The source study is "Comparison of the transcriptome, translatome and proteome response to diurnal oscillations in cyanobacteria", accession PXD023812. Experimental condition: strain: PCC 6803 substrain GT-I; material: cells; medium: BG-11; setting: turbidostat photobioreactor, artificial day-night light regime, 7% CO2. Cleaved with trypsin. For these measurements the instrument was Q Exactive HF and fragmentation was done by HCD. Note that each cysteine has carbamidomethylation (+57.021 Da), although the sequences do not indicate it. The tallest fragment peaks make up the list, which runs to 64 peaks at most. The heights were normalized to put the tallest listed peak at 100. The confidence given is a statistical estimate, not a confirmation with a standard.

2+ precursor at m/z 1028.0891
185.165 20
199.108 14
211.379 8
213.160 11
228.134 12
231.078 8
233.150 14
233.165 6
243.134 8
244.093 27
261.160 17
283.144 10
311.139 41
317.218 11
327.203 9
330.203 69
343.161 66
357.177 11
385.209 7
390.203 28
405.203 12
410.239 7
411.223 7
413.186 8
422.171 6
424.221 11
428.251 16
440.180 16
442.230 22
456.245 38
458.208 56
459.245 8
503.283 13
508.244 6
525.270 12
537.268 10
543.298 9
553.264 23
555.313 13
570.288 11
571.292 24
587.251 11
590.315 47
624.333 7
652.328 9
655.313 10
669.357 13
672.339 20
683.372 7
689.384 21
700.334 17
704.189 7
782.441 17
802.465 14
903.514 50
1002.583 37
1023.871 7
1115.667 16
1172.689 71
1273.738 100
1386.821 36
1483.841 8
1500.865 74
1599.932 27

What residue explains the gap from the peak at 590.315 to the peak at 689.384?
The peaks are 99.069 apart, matching valine (V) with residue mass 99.068.

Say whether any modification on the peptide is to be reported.
No reportable modification.

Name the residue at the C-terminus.
Residue: lysine (K).

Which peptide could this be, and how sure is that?
1. VIDGAVNLTGLVTLVSGEGLK	99%

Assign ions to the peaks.
y13 1273.738
y15 1500.865
y12 1172.689
int. DGAV 343.161
y9 903.514
y6 590.315
b5 456.245
y10 1002.583
y14 1386.821
y16 1599.932
int. DGA 244.093
y7 689.384
a2 185.165
b8 782.441
y4-H2O 428.251
y11 1115.667
y8 802.465
y5 503.283
b6 555.313
b7 669.357
int. NL 228.134
int. IDGA 357.177
y3 317.218
b2 213.160
int. VNL 327.203
b7-NH3 652.328
y15-NH3 1483.841
b4 385.209